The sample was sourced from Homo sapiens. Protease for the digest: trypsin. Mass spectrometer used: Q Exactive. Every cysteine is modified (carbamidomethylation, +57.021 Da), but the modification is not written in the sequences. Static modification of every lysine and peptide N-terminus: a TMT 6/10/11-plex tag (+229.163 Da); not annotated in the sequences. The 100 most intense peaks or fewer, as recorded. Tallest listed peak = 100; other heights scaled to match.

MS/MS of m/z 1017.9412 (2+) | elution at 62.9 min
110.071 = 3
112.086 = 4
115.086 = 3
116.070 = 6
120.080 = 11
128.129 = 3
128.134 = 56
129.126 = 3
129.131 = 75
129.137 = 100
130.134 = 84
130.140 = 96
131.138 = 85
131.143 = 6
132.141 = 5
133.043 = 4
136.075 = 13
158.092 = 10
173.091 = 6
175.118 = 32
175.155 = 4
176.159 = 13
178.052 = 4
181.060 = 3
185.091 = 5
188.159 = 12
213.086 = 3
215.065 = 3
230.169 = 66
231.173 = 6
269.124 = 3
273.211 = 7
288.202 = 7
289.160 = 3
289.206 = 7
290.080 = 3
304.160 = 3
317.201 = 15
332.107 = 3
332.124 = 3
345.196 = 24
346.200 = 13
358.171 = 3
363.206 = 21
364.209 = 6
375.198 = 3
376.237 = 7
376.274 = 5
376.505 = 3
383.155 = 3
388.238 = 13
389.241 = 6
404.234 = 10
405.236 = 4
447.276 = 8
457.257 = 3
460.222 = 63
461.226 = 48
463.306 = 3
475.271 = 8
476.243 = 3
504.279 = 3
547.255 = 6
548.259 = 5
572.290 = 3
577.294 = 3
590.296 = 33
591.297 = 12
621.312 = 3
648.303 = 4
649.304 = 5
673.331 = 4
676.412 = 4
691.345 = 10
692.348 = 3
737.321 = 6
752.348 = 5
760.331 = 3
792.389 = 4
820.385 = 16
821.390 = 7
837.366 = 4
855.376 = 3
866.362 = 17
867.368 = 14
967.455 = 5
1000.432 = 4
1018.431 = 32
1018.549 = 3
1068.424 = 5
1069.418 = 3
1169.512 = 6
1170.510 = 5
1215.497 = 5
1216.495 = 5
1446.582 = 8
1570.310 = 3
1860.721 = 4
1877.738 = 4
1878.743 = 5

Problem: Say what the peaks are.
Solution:
* 175.118 = y1 +R
* 304.160 = y2 +E
* 375.198 = y3 +A
* 476.243 = y4 +T
* 577.294 = y5 +T
* 737.321 = y6 +C
* 866.362 = y7 +E
* 1068.424 = y9 +SD
* 1215.497 = y10 +F
* 317.201 = b1 +S
* 404.234 = b2 +S
* 475.271 = b3 +A
* 590.296 = b4 +D
* 691.345 = b5 +T
* 820.385 = b6 +E
* 967.455 = b7 +F
* 1169.512 = b9 +SD
* 158.092 = y1-NH3
* 358.171 = y3-NH3
* 457.257 = b3-H2O
* 572.290 = b4-H2O
* 673.331 = b5-H2O
* 289.206 = a1
* 376.237 = a2
* 447.276 = a3
* 792.389 = a6
* 332.107 = int SDE
* 112.086 = imm(R-NH3)
* 120.080 = imm(F)
* 133.043 = imm(C(cam))
* 230.169 = cleaved tag
* 128.129 = tag reporter
* 128.134 = tag reporter
* 129.126 = tag reporter
* 129.131 = tag reporter
* 129.137 = tag reporter
* 130.134 = tag reporter
* 130.140 = tag reporter
* 131.138 = tag reporter
* 131.143 = tag reporter
* 132.141 = tag reporter iso1
* 231.173 = cleaved tag iso1
* 405.236 = b2 iso1
* 591.297 = b4 iso1
* 692.348 = b5 iso1
* 821.390 = b6 iso1
* 867.368 = y7 iso1
* 1069.418 = y9 iso1
* 1170.510 = b9 iso1
* 1216.495 = y10 iso1

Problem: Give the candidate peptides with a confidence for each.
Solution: SSADTEFSDECTTAER (secure)

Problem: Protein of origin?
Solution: 3'-5' RNA helicase YTHDC2 (YTHDC2, Q9H6S0), residues 1201 to 1216.

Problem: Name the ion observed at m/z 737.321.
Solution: The ion at m/z 737.321 is y6, corresponding to the last 6 residues (CTTAER), charge 1+.